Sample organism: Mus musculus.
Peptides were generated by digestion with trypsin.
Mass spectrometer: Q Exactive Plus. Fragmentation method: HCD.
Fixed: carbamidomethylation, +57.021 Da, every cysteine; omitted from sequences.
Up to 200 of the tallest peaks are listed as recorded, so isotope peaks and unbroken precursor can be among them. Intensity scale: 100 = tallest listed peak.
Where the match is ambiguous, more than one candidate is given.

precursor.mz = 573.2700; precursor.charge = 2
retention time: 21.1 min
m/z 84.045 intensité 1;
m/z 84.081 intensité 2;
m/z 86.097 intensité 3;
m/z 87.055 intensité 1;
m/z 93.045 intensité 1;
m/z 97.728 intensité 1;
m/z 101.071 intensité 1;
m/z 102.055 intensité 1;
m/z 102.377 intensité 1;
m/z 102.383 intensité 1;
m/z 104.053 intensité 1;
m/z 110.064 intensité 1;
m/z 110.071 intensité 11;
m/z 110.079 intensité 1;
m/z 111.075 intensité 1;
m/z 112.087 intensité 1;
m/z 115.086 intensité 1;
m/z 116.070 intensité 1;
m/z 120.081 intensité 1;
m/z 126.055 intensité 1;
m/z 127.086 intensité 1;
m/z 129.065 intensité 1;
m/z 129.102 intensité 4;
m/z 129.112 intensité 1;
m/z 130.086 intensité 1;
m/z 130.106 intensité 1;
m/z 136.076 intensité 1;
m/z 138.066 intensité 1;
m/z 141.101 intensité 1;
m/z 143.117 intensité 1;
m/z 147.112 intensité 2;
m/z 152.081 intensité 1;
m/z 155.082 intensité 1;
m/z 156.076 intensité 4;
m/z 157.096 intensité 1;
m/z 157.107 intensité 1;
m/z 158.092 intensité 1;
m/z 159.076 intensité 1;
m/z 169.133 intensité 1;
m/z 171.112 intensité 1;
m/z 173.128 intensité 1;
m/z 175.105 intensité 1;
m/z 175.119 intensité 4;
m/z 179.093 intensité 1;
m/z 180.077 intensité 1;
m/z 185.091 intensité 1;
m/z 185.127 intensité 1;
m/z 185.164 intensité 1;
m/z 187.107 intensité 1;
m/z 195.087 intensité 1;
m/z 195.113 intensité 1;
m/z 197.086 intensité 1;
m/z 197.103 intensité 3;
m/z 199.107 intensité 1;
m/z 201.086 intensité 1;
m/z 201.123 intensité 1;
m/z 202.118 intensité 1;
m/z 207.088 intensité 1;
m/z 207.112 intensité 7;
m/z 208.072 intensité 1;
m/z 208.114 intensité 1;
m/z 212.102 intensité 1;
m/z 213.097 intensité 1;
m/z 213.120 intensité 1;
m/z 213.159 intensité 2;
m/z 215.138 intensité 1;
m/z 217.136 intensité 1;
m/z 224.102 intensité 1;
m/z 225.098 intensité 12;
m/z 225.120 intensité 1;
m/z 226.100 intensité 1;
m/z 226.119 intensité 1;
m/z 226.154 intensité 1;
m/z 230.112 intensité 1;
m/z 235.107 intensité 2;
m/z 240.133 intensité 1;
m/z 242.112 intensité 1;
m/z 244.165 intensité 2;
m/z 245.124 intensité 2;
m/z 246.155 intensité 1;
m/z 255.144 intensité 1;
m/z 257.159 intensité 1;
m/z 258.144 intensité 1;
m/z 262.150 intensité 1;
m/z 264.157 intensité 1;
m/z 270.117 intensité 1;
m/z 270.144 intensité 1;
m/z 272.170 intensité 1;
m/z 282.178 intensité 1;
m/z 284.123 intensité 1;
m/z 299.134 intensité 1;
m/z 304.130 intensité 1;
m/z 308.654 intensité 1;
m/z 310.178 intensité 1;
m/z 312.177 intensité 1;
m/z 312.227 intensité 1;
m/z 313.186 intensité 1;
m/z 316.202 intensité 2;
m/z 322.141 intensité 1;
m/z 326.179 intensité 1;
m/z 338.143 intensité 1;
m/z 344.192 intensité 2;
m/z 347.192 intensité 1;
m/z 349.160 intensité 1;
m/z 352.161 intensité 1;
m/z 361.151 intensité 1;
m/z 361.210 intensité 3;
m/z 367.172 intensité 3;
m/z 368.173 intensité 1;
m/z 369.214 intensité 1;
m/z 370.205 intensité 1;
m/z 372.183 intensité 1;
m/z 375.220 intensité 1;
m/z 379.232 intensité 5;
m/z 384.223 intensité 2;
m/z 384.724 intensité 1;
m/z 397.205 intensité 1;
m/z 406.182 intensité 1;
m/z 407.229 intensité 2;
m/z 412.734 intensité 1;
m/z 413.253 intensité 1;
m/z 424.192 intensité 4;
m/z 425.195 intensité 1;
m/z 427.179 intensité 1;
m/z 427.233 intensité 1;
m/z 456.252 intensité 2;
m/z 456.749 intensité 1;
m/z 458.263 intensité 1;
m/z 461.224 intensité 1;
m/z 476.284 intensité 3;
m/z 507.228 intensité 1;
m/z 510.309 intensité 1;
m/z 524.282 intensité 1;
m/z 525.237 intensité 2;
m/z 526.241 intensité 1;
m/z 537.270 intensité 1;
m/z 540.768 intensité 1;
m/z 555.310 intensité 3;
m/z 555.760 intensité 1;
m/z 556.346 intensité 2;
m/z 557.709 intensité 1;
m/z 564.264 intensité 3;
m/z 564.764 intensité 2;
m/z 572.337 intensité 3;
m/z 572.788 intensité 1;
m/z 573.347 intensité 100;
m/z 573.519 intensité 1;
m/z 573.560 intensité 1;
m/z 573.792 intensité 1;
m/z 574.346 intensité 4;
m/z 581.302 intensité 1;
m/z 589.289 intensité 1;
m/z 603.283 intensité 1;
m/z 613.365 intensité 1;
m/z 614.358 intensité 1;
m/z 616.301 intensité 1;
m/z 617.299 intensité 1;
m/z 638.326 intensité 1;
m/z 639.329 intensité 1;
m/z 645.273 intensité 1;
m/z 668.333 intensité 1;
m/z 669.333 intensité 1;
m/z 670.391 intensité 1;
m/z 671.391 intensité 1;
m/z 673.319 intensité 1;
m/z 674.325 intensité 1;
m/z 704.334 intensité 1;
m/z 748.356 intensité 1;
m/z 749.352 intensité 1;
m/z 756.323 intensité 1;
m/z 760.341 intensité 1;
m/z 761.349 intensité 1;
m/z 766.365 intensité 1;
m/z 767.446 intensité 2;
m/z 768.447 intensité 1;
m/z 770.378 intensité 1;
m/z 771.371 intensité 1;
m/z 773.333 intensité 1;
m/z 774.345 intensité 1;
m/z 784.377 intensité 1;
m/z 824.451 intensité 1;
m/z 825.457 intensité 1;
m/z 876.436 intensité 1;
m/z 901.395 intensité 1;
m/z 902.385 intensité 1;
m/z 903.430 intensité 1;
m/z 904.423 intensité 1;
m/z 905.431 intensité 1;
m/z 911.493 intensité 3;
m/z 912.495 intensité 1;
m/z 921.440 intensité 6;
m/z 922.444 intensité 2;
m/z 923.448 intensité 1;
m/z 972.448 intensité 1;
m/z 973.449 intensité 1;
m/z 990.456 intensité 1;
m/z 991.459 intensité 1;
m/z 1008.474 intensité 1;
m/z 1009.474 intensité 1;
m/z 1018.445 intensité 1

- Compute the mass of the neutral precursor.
  Computed: 1144.525 Da. Method: (m/z − 1.00728) × 2.

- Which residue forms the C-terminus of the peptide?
  Histidine [H].

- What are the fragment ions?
  225.10: b2, 110.07: imm(H), 921.44: y10, 156.08: y1, 424.19: y5, 367.17: y4, 197.10: a2, 564.26: precursor-H2O(2+), 86.10: imm(L/I), 922.44: y10 M+1, 525.24: y6, 564.76: precursor-H2O(2+) M+1, 213.10: y2, 972.45: b11-H2O, 1008.47: y11, 84.05: imm(E-H2O), 226.10: b2 M+1, 212.10: internal-GPG, 903.43: y10-H2O, 102.06: imm(E), 638.33: y7, 461.22: y10(2+), 207.09: b2-H2O, 990.46: b11, 284.12: internal-PGE, 425.20: y5 M+1, 195.09: y2-H2O, 397.21: internal-PGEI, 507.23: y6-H2O, 138.07: y1-H2O, 111.08: imm(H) M+1, 526.24: y6 M+1, 368.17: y4 M+1, 639.33: y7 M+1, 973.45: b11-H2O M+1, 369.21: internal-ITGP, 242.11: internal-SPG, 704.33: b7-H2O, 270.12: y3, 991.46: b11 M+1, 349.16: y4-H2O, 923.45: y10 M+2, 224.10: internal-SPG-H2O, 1009.47: y11 M+1, 603.28: b6-H2O

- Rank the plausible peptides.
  {"HSPGEITGPGGH": "secure, 99%"}

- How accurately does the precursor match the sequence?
  Error in ppm: -0.6 (calculated m/z 573.2703).

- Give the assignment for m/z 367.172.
  Peak m/z 367.172 -> y4: the last 4 residues (PGGH), charge 1+.